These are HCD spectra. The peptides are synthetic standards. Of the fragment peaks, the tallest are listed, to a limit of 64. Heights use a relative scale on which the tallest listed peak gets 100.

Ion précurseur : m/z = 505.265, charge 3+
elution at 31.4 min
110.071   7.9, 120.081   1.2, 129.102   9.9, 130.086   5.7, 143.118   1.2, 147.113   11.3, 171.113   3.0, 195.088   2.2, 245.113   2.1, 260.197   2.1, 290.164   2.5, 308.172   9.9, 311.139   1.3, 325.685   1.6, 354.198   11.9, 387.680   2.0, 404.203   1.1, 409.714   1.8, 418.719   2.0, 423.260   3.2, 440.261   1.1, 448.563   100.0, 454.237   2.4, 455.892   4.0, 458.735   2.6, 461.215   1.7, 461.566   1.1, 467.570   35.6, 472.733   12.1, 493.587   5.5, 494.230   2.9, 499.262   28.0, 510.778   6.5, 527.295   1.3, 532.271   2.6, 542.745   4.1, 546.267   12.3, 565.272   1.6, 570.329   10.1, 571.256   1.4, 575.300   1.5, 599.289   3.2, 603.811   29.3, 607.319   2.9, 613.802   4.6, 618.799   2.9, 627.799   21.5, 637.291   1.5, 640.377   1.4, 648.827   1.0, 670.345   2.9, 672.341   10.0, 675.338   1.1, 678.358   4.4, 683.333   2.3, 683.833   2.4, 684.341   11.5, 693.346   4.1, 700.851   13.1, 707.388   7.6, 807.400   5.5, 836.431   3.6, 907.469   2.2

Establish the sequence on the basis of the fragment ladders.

The precursor ion (m/z 505.265, charge 3+) has a neutral mass of 1512.773 Da.

y ladder, read from the C-terminal end, beginning with water plus a proton (19.018):
y1 147.113: +128.095 = K
y2 260.197: +113.084 = L/I
y3 423.260: +163.063 = Y
y4 570.329: +147.069 = F
y5 707.388: +137.059 = H
y6 836.431: +129.043 = E
y7 907.469: +71.038 = A
The whole peptide (MH+) lies 606.31 above the last y ion, matching an unread stretch

From a start of one proton (1.007), the b ions read from the N-terminal end:
b2 171.113: +170.106 = a gap that fits A + V, or G + L/I (order open)
b3 308.172: +137.059 = H
b? 607.319: +299.147 = a gap that fits L/I + W (order open)
b? 678.358: +71.039 = A
b? 807.400: +129.042 = E

What the steps support is [170.106 Da]H[299.147 Da]AEHFYLK; they leave the rest open. L is written for L/I.

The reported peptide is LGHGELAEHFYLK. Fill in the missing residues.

LG accounts for the 170.106 gap (calc. 170.106).
GEL accounts for the 299.147 gap (calc. 299.148).
Its calculated mass is 1512.773 Da, and the precursor gives 1512.773.

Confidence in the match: secure
Peaks accounted for: 147.11 = y1+; 260.20 = y2+; 423.26 = y3+; 570.33 = y4+; 707.39 = y5+; 354.20 = y5++; 836.43 = y6+; 418.72 = y6++; 907.47 = y7+; 454.24 = y7++; 510.78 = y8++; 575.30 = y9++; 603.81 = y10++; 672.34 = y11++; 448.56 = y11+++; 700.85 = y12++; 467.57 = y12+++; 171.11 = b2+; 308.17 = b3+; 607.32 = b6+; 678.36 = b7+; 807.40 = b8+; 404.20 = b8++; 472.73 = b9++; 546.27 = b10++; 627.80 = b11++; 684.34 = b12++; 129.10 = y1-H2O+; 130.09 = y1-NH3+; 409.71 = y6-H2O++; 290.16 = b3-H2O+; 618.80 = b11-H2O++; 675.34 = b12-H2O++; 143.12 = a2+; 499.26 = parent-H2O+++; 195.09 = int(GH); 311.14 = int(FY); 110.07 = imm(H); 120.08 = imm(F)